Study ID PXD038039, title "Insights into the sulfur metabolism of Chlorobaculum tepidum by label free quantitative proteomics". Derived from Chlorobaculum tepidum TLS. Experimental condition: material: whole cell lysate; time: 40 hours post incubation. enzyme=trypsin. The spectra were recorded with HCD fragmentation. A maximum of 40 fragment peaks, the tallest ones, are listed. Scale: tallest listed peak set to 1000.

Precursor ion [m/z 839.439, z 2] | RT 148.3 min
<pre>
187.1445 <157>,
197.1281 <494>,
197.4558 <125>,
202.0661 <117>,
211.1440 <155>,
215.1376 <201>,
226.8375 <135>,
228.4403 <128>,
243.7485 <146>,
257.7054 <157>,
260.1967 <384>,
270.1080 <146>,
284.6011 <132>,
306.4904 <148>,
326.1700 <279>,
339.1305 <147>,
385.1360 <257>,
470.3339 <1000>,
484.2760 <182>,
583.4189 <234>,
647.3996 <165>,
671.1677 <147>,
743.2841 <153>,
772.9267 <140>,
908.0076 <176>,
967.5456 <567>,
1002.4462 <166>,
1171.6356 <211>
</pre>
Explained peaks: y2 260.1967, y4 470.3339, y5 583.4189, y9 967.5456, y9++ 484.2760, y11 1171.6356, b2 215.1376, b2-H2O 197.1281, b3-H2O 326.1700, a2 187.1445, int IP 211.1440, int PGD 270.1080, int PGDD 385.1360
Best candidate: LTEYGFPGDDIPIIK
Assignment confidence: 0.90
Calculated monoisotopic mass: 1676.8661 Da
Matched intensity: 66%
Bonds covered: 6 of 14
Protein: Elongation factor Tu (tuf, Q8KAH0)
Peptide ends: one end was not made by the enzyme
Order taken from the database: L1-T2, E3-Y4, G5-F6, P7-D10, P12-I13, I14-K15